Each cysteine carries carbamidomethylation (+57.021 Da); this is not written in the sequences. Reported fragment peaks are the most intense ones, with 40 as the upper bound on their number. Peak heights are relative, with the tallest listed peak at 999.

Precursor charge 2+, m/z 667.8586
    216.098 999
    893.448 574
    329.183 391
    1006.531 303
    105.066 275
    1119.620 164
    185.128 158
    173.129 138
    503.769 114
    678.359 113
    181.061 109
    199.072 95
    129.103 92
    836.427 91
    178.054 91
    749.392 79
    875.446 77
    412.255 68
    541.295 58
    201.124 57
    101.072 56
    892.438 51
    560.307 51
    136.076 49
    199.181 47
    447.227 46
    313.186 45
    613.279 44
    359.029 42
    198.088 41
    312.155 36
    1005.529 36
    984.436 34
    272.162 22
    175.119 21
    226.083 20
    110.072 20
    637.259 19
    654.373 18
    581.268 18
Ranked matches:
#1 SQLLGSAHEVQR(+10) (prob. 99%)
PTMs: a heavy SILAC label on R12 | Precursor error: +3.6 ppm | Share of listed intensity explained: 74% | Protein: Spectrin alpha chain, non-erythrocytic 1 (SPTAN1, Q13813)
Annotation: 101.072 = immonium Q; 110.072 = immonium H; 185.128 = y1; 198.088 = b2-18; 199.072 = b2-17; 216.098 = b2; 312.155 = b3-17; 313.186 = y2; 329.183 = b3; 412.255 = y3; 447.227 = y8^2; 503.769 = y9^2; 541.295 = y4; 560.307 = y10^2; 678.359 = y5; 749.392 = y6; 836.427 = y7; 893.448 = y8; 1006.531 = y9; 1119.620 = y10

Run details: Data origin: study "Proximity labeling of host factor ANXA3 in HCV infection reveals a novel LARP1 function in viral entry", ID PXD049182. SILAC-labeled Huh7.5 cells, biotin labeling, streptavidin pull-down of mixed light/heavy lysates, SDS-PAGE and in-gel trypsin digestion; nanoAcquity C18 60 min gradient, Q Exactive DDA top15 HCD. enzyme=trypsin. Acquired on Q Exactive with HCD.